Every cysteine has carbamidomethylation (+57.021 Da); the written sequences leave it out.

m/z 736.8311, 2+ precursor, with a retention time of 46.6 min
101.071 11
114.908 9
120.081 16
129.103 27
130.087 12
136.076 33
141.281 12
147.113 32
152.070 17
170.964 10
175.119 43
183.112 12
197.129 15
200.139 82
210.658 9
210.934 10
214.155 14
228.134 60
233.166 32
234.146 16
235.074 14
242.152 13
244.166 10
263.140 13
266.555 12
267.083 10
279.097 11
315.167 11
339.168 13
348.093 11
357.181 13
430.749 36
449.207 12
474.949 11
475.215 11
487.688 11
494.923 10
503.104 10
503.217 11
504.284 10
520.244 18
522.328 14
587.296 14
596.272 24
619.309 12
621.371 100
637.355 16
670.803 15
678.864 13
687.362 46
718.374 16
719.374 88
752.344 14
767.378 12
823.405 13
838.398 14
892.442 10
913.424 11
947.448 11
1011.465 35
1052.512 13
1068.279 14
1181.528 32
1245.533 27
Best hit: NLSM[Oxidation]GMNLTNM[Oxidation]SK (98%)
Error: +0.5 ppm | Intensity explained: 30% | Source protein: DNA sliding clamp PCNA (AXG93_1823s1010, A0A176VWJ6) | Residues: 206-218 | Residues whose order the peaks leave open: N1-L2, G5-M6, N7-L8, T9-M11
Peak annotations:
147.11 y_1+
234.15 y_2+
596.27 y_5+
823.41 y_7+
1011.47 y_9+
1245.53 y_11+
228.13 b_2+
315.17 b_3+
129.10 y_1-H2O+
130.09 y_1-NH3+
1181.53 y_11-CH4SO+
670.80 y_12-H2O++
200.14 a_2+

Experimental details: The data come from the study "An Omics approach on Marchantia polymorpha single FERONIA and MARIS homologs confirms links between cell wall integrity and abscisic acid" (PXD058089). Sample: Marchantia polymorpha. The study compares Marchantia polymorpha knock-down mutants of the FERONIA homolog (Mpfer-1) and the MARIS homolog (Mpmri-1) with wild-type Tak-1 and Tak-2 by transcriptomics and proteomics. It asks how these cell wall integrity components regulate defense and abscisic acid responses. Conditions of this sample: run type: fraction series; material: thallus with rhizoids; pooled conditions: Tak-1, Tak-2, Mpfer-1, Mpmri-1; extract: strong cation exchange fractionation; fraction: SCX fraction 5. The digesting enzyme was trypsin. The instrument was Q Exactive Plus, and the fragmentation method was HCD.